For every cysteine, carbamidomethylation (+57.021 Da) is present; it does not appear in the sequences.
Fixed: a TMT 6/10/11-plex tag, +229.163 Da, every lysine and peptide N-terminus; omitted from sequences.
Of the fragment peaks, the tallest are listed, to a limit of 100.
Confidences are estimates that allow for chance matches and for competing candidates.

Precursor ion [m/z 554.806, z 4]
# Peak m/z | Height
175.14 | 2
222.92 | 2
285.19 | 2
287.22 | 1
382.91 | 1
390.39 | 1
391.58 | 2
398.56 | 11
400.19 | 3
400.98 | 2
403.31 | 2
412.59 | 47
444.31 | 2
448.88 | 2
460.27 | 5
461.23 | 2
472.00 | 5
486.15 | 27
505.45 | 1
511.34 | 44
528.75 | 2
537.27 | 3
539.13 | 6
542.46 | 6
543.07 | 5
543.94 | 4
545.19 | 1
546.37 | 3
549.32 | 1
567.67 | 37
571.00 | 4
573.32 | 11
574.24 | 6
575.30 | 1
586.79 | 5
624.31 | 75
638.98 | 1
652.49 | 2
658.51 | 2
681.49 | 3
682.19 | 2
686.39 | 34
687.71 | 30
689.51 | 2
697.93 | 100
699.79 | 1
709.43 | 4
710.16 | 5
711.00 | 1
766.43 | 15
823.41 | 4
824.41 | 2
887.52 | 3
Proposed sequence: TELLHFLGYNPEEIRR 0.99
PTMs: only the fixed ones
Elemental formula: C98[13C]4H159N26[15N]O28
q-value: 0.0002
Protein match: Sec16 Sec23-binding domain-containing protein (PAPYR_5208, A0ABQ8ULS4)
Location: 452-467
Measured neutral mass: 2215.195 Da
Ions assigned: 444.31 [y3]; 400.19 [y6^2]; 567.67 [y9^2]; 624.31 [y10^2]; 511.34 [y12^3]; 460.27 [b2]; 686.39 [b4]; 823.41 [b5]; 412.59 [b5^2]; 486.15 [b6^2]; 542.46 [b7^2]; 571.00 [b8^2]; 709.43 [b10^2]; 573.32 [y4 or b3]; 824.41 [b5+i]

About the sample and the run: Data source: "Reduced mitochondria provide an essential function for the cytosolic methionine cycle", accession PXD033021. The sample was taken from Paratrimastix pyriformis. Sample details: material: cells; tmt channels: differential centrifugation subcellular fractions (LOPIT). Enzyme used for proteolysis: trypsin. Note that the data were acquired on Orbitrap Fusion with CID fragmentation. Fragment masses are of low resolution, good to about 0.5 m/z.